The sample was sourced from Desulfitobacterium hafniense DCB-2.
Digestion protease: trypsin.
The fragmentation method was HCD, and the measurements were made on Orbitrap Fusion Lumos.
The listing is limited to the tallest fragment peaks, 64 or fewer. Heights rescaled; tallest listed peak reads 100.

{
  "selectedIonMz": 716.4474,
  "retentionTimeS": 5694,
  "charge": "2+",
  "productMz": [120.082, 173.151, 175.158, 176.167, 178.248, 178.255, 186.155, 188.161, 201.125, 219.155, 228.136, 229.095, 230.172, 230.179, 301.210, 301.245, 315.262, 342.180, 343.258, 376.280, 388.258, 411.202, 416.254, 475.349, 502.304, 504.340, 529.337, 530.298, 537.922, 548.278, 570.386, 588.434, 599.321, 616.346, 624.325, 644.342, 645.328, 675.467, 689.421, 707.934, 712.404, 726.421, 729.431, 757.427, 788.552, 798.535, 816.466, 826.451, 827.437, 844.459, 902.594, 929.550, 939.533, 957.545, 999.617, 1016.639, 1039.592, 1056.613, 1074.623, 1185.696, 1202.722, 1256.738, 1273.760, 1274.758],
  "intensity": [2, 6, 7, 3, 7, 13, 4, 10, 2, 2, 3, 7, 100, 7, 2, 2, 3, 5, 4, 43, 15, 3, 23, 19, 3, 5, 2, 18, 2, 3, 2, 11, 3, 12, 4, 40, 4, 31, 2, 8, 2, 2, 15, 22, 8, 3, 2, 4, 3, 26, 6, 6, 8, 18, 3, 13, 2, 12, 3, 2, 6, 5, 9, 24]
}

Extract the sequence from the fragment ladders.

Precursor m/z 716.4474, charge 2+, neutral mass 1430.880 Da.

y series, read from the C-terminus, beginning at water plus a proton (19.018):
y1 376.280: +357.262 = K(+229.16)
y2 475.349: +99.069 = V
y3 588.434: +113.085 = L/I
y4 675.467: +87.033 = S
y5 788.552: +113.085 = L/I
y6 902.594: +114.042 = N
y7 1016.639: +114.045 = N
Final y -> MH+: 415.25 = W with the terminal +229.16

Here is the b series, read from the N-terminus and starting from a proton (1.007):
b1 416.254: +415.247 = W with the terminal +229.16
b2 530.298: +114.044 = N
b3 644.342: +114.044 = N
b4 757.427: +113.085 = L/I
b5 844.459: +87.032 = S
b6 957.545: +113.086 = L/I
b7 1056.613: +99.068 = V
MH+ - H2O - last b ion: 357.26 = K(+229.16)

Calculated mass 1430.865 Da; matched peptide [TMT6plex]-WNNISLVK[TMT6plex]. The ladders do not distinguish L from I.

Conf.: firm
Assignments: 230.172 (tag ion), 376.280 (y1), 644.342 (b3), 675.467 (y4), 844.459 (b5), 416.254 (b1), 757.427 (b4), 475.349 (y2), 530.298 (b2), 957.545 (b6), 729.431 (a4), 388.258 (a1), 1016.639 (y7), 616.346 (a3), 1056.613 (b7), 588.434 (y3), 707.934 (precursor-17(2+)), 939.533 (b6-18), 788.552 (y5), 229.095 (internal NN), 902.594 (y6), 929.550 (a6), 342.180 (internal NNI), 826.451 (b5-18), 827.437 (b5-17), 999.617 (y7-17), 502.304 (a2), 228.136 (internal NI), 1039.592 (b7-17), 816.466 (a5), 201.125 (internal IS)